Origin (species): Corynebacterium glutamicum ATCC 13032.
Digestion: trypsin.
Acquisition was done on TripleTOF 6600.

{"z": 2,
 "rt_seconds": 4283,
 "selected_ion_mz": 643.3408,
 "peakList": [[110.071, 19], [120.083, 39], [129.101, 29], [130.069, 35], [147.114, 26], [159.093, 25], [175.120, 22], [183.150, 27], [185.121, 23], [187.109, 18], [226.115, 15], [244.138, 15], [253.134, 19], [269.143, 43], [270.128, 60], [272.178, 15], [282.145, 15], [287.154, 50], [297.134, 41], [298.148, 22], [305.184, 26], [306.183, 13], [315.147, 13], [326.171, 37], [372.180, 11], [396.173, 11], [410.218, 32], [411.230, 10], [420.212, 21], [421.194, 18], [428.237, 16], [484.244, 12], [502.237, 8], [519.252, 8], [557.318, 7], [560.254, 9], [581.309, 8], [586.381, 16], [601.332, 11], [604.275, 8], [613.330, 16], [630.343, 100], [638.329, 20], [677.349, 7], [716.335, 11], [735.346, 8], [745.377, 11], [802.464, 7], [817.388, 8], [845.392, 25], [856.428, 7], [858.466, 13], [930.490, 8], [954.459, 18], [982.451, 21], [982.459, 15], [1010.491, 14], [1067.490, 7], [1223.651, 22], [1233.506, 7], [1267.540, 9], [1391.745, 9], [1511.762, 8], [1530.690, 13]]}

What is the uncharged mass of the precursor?
The calculation (m/z − 1.00728) × 2 returns 1284.667 Da.

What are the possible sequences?
QWIIDPIDGTK, probability 99%

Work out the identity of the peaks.
y1 147.114
immonium W 159.093
a2 287.154
b2-H2O 297.134
y3 305.184
b2 315.147
int IDP 326.171
b3-H2O 410.218
y4 420.212
b3 428.237
int PIDGT 484.244
y6-NH3 613.330
y6 630.343
b5-H2O 638.329
y7 745.377
y8 858.466

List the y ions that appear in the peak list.
y1, y3, y4, y6, y7 and y8.